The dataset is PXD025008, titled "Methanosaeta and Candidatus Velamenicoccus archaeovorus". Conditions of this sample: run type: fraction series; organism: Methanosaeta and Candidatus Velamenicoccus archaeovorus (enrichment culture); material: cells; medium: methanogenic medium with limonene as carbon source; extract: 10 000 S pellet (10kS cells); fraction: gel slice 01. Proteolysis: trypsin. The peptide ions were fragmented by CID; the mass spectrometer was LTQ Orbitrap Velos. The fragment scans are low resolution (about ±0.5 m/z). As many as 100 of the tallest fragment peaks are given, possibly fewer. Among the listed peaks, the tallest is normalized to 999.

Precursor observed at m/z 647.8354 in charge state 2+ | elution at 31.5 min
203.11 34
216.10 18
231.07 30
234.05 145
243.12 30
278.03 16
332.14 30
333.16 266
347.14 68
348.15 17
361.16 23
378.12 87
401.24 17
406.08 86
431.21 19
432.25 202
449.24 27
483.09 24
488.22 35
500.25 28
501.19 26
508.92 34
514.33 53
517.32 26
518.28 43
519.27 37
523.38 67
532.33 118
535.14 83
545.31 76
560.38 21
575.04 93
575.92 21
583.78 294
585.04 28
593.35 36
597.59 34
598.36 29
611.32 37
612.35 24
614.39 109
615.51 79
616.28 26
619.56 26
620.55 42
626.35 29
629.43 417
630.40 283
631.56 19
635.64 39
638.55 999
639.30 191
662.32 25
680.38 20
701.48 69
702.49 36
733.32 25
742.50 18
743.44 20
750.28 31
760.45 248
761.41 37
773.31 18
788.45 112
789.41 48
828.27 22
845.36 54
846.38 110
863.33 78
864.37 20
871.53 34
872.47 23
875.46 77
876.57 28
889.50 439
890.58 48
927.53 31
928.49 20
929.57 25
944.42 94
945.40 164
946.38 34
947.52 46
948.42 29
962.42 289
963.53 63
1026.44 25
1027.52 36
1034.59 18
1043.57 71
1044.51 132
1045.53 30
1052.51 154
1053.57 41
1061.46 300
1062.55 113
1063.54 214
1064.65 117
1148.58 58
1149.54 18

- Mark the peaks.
  234.05 y2 | 333.16 y3 | 432.25 y4 | 545.31 y5 | 760.45 y7 | 889.50 y8 | 1052.51 y9 | 583.78 y10++ | 243.12 b3 | 406.08 b4 | 535.14 b5 | 750.28 b7 | 863.33 b8 | 962.42 b9 | 1061.46 b10 | 629.43 y6-NH3 | 871.53 y8-H2O | 733.32 b7-NH3 | 845.36 b8-H2O | 846.38 b8-NH3 | 944.42 b9-H2O | 945.40 b9-NH3 | 1043.57 b10-H2O | 1044.51 b10-NH3 | 378.12 a4 | 638.55 parent-H2O++ | 761.41 y7 13C | 864.37 b8 13C | 890.58 y8 13C | 946.38 b9-NH3 13C | 963.53 b9 13C | 1045.53 b10-NH3 13C | 1053.57 y9 13C | 1062.55 b10 13C

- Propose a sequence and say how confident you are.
  GANYENTLVVSK [near certain, 99%]